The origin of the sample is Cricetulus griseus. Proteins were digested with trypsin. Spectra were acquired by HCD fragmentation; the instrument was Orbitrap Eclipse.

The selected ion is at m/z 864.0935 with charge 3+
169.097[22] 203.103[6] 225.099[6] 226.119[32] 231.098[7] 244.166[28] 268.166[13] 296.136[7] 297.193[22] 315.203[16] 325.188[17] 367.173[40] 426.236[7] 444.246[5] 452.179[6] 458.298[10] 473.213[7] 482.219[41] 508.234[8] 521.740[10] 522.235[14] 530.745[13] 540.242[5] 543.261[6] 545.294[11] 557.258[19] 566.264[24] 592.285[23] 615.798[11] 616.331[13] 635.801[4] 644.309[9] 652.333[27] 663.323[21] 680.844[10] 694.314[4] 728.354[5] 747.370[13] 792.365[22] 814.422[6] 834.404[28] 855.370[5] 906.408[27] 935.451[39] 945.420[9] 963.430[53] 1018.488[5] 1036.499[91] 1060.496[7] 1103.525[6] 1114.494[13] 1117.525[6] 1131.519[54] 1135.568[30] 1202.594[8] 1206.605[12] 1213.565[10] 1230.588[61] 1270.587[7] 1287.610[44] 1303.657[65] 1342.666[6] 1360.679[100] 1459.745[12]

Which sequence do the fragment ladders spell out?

The 3+ precursor ion, m/z 864.0935, has neutral mass 2589.259 Da.

y ions, from the C-terminus, starting at water plus a proton (19.018):
y2 244.166: +225.148 = a gap (could be K + P, in either order)
y3 315.203: +71.037 = A
y4 444.246: +129.043 = E
y5 545.294: +101.048 = T
y6 616.331: +71.037 = A
y7 747.370: +131.039 = M
y8 834.404: +87.034 = S
y9 935.451: +101.047 = T
y10 1036.499: +101.048 = T
y11 1135.568: +99.069 = V
y12 1206.605: +71.037 = A
y13 1303.657: +97.052 = P
y14 1360.679: +57.022 = G
y15 1459.745: +99.066 = V
MH+ - last y ion: 1130.52 = residues left unassigned

Stepping through the b ions from the N-terminus, beginning from a proton (1.007):
b2 225.099: +224.092 = a gap (could be H + S, in either order)
b3 296.136: +71.037 = A
b4 367.173: +71.037 = A
b6 592.285: +225.112 = a gap (could be P + Q, in either order)
b7 663.323: +71.038 = A
b8 792.365: +129.042 = E
b9 906.408: +114.043 = N
b10 963.430: +57.022 = G
b12 1131.519: +168.089 = a gap (could be A + P, in either order)
b13 1230.588: +99.069 = V
b14 1287.610: +57.022 = G

Combined: [224.092]AA[225.112]AENG[168.089]VGPAVTTSMATEA[225.148]. These steps give only the mass of each gap.

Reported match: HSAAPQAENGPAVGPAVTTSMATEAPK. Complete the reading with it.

224.092: HS, 224.091 by calculation
225.112: PQ, 225.111 by calculation
168.089: PA, 168.090 by calculation
225.148: PK, 225.148 by calculation
Its calculated mass is 2589.249 Da, and the precursor gives 2589.259.

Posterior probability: 0.99
Ion assignments: AP internal 169.097, TT internal 203.103, b2 225.099, PQ internal 226.119, TE internal 231.098, y2 244.166, PAV internal 268.166, b3 296.136, y3-18 297.193, y3 315.203, GPAV internal 325.188, b4 367.173, y4-18 426.236, y4 444.246, b10-18^2 473.213, b10^2 482.219, b11-18^2 521.740, b11-17^2 522.235, b11^2 530.745, PQAEN internal 540.242, y5 545.294, b12-18^2 557.258, b12^2 566.264, b6 592.285, b13^2 615.798, y6 616.331, b14-17^2 635.801, b14^2 644.309, y13^2 652.333, b7 663.323, y14^2 680.844, b16^2 728.354, y7 747.370, b8 792.365, y17^2 814.422, y8 834.404, b9 906.408, y9 935.451, b10-18 945.420, b10 963.430, y10-18 1018.488, y10 1036.499, a12 1103.525, b12-17 1114.494, b12 1131.519, y11 1135.568, a13 1202.594, y12 1206.605, b13-17 1213.565, b13 1230.588, b14-17 1270.587, b14 1287.610, y13 1303.657, y14-18 1342.666, y14 1360.679, y15 1459.745